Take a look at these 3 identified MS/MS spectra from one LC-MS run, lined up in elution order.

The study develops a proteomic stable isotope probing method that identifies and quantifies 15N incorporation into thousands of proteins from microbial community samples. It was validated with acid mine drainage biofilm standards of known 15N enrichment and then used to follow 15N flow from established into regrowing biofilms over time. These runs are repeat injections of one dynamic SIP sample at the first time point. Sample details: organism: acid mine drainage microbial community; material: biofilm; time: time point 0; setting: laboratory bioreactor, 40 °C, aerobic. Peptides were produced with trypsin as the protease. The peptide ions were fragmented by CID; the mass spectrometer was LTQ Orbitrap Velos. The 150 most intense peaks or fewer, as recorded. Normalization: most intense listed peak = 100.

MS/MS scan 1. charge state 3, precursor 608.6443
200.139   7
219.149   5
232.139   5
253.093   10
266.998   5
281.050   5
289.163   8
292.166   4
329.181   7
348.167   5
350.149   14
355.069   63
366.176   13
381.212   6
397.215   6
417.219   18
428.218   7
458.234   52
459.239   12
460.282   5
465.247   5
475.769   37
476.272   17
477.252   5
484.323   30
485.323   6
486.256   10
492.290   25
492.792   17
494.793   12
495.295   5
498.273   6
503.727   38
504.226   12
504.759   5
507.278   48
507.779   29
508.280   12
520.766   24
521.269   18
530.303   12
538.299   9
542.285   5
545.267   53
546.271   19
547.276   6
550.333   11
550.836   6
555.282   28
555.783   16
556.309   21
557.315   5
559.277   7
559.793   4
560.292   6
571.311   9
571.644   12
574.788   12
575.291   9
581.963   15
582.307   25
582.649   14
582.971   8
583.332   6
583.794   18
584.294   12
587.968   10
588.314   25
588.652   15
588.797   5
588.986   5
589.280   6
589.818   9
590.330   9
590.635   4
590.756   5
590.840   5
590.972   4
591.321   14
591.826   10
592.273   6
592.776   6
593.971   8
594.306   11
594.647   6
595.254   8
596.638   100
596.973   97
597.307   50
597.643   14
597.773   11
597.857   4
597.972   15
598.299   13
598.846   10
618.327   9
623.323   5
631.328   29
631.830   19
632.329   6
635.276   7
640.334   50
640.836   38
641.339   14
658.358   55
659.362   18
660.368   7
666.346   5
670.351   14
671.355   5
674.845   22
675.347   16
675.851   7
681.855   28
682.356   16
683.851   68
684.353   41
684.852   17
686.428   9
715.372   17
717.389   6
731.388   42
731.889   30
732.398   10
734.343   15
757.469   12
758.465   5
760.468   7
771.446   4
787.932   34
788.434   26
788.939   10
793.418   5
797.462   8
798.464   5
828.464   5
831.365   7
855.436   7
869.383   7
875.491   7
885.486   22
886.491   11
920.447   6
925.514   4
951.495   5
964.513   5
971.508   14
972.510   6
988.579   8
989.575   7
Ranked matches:
- RPPEELAGTGTGLSPEGR | 0.90
Backbone bonds with an ion: 8 of 17
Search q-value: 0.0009
Labelled peaks: 683.851 = b14^2 | 545.267 = y5 | 458.234 = y4 | 640.334 = b13^2 | 684.353 = b14^2 13C | 640.836 = b13^2 13C | 631.328 = b13-H2O^2 | 555.282 = b11^2 | 674.845 = b14-H2O^2 | 631.830 = b13-H2O^2 13C | 546.271 = y5 13C | 583.794 = b12^2 | 684.852 = b14^2 13C2 | 715.372 = y7 | 675.347 = b14-H2O^2 13C | 555.783 = b11^2 13C | 641.339 = b13^2 13C2 | 459.239 = y4 13C | 584.294 = b12^2 13C | 574.788 = b12-H2O^2 | 575.291 = b12-H2O^2 13C | 675.851 = b14-H2O^2 13C2 | 855.436 = y9-H2O | 329.181 = internal GTGL | 428.218 = y9-H2O^2 | 592.273 = b5-NH3 | 632.329 = b13-H2O^2 13C2 | 397.215 = b7^2 | 547.276 = y5 13C2 | 793.418 = b7 | 951.495 = b9 | 504.759 = b10^2 | 232.139 = y2

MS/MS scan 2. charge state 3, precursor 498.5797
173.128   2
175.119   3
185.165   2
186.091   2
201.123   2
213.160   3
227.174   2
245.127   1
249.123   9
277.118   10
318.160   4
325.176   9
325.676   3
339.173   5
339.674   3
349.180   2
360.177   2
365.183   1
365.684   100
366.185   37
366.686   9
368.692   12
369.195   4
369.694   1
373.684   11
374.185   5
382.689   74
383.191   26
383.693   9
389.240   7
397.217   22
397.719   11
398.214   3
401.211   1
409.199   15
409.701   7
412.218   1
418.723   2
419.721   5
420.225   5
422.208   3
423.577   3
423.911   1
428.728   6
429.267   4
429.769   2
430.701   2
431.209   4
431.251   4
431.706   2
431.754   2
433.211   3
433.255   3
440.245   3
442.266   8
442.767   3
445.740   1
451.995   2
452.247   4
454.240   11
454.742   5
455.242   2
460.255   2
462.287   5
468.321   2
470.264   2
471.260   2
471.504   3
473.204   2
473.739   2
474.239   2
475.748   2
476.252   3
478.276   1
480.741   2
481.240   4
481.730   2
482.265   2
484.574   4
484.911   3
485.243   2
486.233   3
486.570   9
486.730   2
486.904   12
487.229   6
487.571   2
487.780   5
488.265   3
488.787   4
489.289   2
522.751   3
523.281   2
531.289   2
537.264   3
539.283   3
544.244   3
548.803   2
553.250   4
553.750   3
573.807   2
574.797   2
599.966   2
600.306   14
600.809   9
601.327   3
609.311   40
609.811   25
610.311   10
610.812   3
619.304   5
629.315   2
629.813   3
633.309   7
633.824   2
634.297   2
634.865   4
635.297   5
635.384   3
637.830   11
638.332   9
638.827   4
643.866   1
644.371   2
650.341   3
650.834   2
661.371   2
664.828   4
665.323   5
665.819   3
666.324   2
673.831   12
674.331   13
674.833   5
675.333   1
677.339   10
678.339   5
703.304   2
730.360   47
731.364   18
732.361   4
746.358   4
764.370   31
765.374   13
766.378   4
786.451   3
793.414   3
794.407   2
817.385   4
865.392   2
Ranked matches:
- FERPFSPEDLEK | 0.99
Backbone bonds with an ion: 6 of 11
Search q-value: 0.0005
Labelled peaks: 365.684 = y6^2 | 382.689 = b6^2 | 730.360 = y6 | 609.311 = y10^2 | 366.185 = y6^2 13C | 764.370 = b6 | 383.191 = b6^2 13C | 609.811 = y10^2 13C | 731.364 = y6 13C | 409.199 = y7^2 | 600.306 = y10-H2O^2 | 765.374 = b6 13C | 674.331 = y11^2 13C | 673.831 = y11^2 | 373.684 = b6-H2O^2 | 610.311 = y10^2 13C2 | 277.118 = b2 | 677.339 = b5 | 249.123 = a2 | 366.686 = y6^2 13C2 | 383.693 = b6^2 13C2 | 600.809 = y10-H2O^2 13C | 633.309 = y5 | 409.701 = y7^2 13C | 389.240 = y3 | 374.185 = b6-H2O^2 13C | 339.173 = b5^2 | 678.339 = b5 13C | 674.833 = y11^2 13C2 | 665.323 = y11-NH3^2 | 553.250 = b9^2 | 732.361 = y6 13C2 | 664.828 = y11-H2O^2 | 746.358 = b6-H2O | 766.378 = b6 13C2 | 817.385 = y7 | 665.819 = y11-NH3^2 13C | 422.208 = b7-H2O^2 | 544.244 = b9-H2O^2 | 522.751 = y9-NH3^2 | 339.674 = b5^2 13C | 553.750 = b9^2 13C | 610.812 = y10^2 13C3 | 666.324 = y11-NH3^2 13C2 | 675.333 = y11^2 13C3 | 245.127 = internal PF

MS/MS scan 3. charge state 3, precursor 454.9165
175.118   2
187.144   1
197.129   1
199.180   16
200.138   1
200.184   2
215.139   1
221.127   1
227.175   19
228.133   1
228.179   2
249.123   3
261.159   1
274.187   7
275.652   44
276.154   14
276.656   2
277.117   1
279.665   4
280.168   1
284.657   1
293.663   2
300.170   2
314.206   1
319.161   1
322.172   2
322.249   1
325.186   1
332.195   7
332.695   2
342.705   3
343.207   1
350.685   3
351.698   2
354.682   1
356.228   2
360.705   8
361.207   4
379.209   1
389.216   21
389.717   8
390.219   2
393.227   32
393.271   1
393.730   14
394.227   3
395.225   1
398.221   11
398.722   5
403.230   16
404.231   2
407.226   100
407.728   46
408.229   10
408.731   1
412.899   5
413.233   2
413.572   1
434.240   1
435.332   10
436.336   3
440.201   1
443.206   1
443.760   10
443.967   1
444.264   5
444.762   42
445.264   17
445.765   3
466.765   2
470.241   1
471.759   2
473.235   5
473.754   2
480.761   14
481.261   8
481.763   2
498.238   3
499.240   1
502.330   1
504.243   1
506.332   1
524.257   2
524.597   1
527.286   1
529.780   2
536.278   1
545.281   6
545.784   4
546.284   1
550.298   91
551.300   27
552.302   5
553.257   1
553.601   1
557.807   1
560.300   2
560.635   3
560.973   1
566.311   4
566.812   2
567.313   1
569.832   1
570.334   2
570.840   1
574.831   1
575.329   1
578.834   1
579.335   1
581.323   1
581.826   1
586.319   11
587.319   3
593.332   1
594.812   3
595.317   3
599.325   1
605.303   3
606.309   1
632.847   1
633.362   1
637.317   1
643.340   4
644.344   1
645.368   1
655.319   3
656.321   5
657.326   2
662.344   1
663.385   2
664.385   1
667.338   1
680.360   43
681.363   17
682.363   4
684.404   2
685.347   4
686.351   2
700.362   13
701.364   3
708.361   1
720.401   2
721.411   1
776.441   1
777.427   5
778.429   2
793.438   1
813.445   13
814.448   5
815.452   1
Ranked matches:
- KAGDTLGGIFEVR | 0.99
Backbone bonds with an ion: 9 of 12
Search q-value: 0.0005
Labelled peaks: 407.226 = b9^2 | 550.298 = y4 | 407.728 = b9^2 13C | 275.652 = y4^2 | 551.300 = y4 13C | 389.216 = y7^2 | 403.230 = y3 | 276.154 = y4^2 13C | 480.761 = b10^2 | 813.445 = b9 | 700.362 = b8 | 398.221 = b9-H2O^2 | 586.319 = b6 | 408.229 = b9^2 13C2 | 360.705 = y6^2 | 481.261 = b10^2 13C | 389.717 = y7^2 13C | 274.187 = y2 | 332.195 = y5^2 | 545.281 = b11^2 | 398.722 = b9-H2O^2 13C | 814.448 = b9 13C | 777.427 = y7 | 552.302 = y4 13C2 | 473.235 = b5 | 545.784 = b11^2 13C | 643.340 = b7 | 361.207 = y6^2 13C | 701.364 = b8 13C | 249.123 = internal FE-CO | 350.685 = b8^2 | 587.319 = b6 13C | 594.812 = b12^2 | 595.317 = b12^2 13C | 175.118 = y1 | 481.763 = b10^2 13C2 | 404.231 = y3 13C | 276.656 = y4^2 13C2 | 351.698 = y6-H2O^2 | 471.759 = b10-H2O^2 | 332.695 = y5^2 13C | 720.401 = y6 | 322.172 = b7^2 | 778.429 = y7 13C | 390.219 = y7^2 13C2 | 293.663 = b6^2 | 663.385 = y5 | 815.452 = b9 13C2 | 200.138 = b2 | 228.133 = internal LGG | 546.284 = b11^2 13C2 | 536.278 = b11-H2O^2 | 284.657 = b6-H2O^2 | 261.159 = internal IF | 408.731 = b9^2 13C3 | 277.117 = internal FE | 644.344 = b7 13C | 197.129 = internal TL-H2O | 664.385 = y5 13C | 215.139 = internal TL | 645.368 = y5-H2O | 721.411 = y6 13C | 187.144 = internal TL-CO